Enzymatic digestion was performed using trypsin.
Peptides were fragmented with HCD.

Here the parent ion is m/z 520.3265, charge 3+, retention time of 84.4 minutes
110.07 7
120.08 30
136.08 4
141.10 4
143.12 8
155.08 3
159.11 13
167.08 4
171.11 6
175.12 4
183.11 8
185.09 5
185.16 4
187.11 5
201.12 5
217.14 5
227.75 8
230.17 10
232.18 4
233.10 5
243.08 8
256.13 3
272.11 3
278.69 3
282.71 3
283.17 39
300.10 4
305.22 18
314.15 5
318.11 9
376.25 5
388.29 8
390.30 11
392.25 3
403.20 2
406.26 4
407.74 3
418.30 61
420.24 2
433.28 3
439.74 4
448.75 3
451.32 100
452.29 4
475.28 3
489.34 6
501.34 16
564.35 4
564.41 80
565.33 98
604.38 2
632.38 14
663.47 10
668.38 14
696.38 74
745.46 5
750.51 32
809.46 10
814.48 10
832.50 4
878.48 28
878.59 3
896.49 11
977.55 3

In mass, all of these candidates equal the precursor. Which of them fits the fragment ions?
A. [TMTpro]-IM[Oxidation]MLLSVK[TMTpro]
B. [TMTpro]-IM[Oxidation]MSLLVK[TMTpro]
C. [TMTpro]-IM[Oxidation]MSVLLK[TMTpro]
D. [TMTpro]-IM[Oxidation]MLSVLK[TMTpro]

D.

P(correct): 0.99
Fragment annotation: 159.11 is internal SV-28; 183.11 is internal LS-18; 187.11 is internal SV; 201.12 is internal LS; 282.71 is y2^2+; 305.22 is intact tag; 390.30 is a1; 418.30 is b1; 451.32 is y1; 501.34 is b2-64; 564.41 is y2; 565.33 is b2; 632.38 is b3-64; 663.47 is y3; 668.38 is a3; 696.38 is b3; 745.46 is b4-64; 750.51 is y4; 809.46 is b4; 832.50 is b5-64; 878.48 is b5-18; 896.49 is b5; 977.55 is b6-18